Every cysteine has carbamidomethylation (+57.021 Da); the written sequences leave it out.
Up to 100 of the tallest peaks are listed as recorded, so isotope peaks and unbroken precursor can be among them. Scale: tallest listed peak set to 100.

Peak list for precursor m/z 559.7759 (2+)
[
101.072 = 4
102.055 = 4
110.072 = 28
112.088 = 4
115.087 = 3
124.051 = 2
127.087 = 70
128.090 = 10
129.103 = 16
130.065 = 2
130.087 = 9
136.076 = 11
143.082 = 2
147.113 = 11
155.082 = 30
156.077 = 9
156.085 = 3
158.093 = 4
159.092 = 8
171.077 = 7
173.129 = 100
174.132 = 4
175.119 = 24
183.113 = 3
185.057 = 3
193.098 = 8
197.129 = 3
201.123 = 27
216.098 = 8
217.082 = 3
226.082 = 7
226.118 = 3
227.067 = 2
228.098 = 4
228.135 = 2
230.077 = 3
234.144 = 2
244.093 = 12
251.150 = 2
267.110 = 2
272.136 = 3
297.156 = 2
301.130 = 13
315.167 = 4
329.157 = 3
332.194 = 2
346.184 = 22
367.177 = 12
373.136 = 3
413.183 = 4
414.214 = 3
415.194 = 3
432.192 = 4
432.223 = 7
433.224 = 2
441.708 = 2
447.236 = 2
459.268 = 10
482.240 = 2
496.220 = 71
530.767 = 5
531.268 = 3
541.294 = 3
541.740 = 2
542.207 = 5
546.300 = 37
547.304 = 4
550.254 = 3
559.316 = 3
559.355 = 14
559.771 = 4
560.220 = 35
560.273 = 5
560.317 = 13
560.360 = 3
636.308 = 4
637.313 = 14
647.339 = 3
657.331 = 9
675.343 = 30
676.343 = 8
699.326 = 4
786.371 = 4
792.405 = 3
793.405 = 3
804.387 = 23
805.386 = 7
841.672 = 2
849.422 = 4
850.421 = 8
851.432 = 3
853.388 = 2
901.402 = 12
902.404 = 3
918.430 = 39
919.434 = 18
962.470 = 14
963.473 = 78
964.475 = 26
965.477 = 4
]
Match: LSNEEEKNR (prob. 99%)
Monoisotopic mass: 1117.5364 Da
Precursor error: +0.8 ppm
Share of listed intensity explained: 34%
Backbone bonds with an ion: 5 of 8
Source protein: Cyclin-G-associated kinase (GAK, O14976)
Organism: Homo sapiens
Peptide ends: one end was not made by the enzyme
Identified fragments: 102.055 immonium E | 112.088 immonium R-NH3 | 158.093 y1-NH3 | 173.129 a2 | 174.132 a2 13C | 175.119 y1 | 183.113 b2-H2O | 201.123 b2 | 272.136 y2-NH3 | 297.156 b3-H2O | 315.167 b3 | 373.136 NEE internal | 546.300 y4 | 547.304 y4 13C | 657.331 y5-H2O | 675.343 y5 | 676.343 y5 13C | 786.371 y6-H2O | 804.387 y6 | 805.386 y6 13C | 901.402 y7-NH3 | 902.404 y7-NH3 13C | 918.430 y7 | 919.434 y7 13C

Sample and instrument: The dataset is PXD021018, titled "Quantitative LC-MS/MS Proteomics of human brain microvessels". Species: Homo sapiens. Sample details: material: brain microvessels; extract: tryptic peptides (FASP). The protease here was trypsin. The instrument in this experiment was Q Exactive HF; ions were fragmented by HCD.